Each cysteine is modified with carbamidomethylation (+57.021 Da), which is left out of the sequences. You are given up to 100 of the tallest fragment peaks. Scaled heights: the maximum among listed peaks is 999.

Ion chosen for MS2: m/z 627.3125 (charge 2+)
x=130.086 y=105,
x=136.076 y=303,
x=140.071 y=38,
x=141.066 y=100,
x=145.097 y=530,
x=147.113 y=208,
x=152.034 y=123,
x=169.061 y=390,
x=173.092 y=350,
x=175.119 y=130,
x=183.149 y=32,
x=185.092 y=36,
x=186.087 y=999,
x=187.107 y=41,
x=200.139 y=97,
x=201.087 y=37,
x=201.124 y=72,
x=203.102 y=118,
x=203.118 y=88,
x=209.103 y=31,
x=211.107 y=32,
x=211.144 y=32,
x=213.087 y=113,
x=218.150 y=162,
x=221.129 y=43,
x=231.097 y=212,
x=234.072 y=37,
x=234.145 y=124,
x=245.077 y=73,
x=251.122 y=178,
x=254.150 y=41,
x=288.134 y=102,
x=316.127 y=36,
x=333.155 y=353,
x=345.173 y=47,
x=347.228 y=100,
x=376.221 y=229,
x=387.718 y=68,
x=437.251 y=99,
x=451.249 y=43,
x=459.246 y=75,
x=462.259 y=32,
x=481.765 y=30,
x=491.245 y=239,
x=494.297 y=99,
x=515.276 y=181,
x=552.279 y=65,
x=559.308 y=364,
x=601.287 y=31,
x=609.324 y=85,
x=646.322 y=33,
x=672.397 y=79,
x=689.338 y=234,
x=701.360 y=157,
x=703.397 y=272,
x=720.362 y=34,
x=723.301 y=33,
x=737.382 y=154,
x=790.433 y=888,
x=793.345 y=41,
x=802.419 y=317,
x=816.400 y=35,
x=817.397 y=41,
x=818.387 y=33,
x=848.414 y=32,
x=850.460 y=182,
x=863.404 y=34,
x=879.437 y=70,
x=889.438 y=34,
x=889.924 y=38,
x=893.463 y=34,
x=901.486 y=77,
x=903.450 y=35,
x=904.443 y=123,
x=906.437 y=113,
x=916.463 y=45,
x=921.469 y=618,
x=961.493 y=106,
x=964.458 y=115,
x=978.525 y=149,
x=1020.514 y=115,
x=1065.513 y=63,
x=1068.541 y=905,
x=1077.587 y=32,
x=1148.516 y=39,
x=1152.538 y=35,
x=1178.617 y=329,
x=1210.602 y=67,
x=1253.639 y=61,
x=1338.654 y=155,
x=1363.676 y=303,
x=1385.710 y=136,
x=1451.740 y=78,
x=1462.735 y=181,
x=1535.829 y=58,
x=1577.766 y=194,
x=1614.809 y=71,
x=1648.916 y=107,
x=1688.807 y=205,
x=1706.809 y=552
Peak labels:
ion	m/z
b(2)+	186.087
y(10)+	1068.541
y(8)+	790.433
y(9)+	921.469
b(2)-NH3+	169.061
b(3)+	333.155
y(7)+	703.397
y(5)+	491.245
y(4)+	376.221
y(1)+	147.113
y(2)+	218.150
y(9)-NH3+	904.443
y(1)-NH3+	130.086
y(2)-H2O+	200.139
y(2)-NH3+	201.124
b(3)-NH3+	316.127
Peptide call: GQFMSLVDGTAK
Confidence in the match: high, 99%
Modifications: none
Calculated mass: 1252.6122 Da
Precursor error: -1.4 ppm
Share of listed intensity explained: 38%
Backbone bonds with an ion: 8 of 11
Protein: Uncharacterized protein (NEMVEDRAFT_v1g242829, A7S4P3)
Organism: Nematostella vectensis
Observed mass: 1252.610 Da
Order not shown by the fragments: G1-Q2, L6-V7, G9-T10

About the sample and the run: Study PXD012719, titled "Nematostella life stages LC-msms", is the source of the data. The sample material stems from Nematostella vectensis. The protein sample was treated with trypsin for digestion. Analysis was carried out on Q Exactive. Peaks come from MaxQuant's processed lists, in which most multiply charged fragments are given as 1+.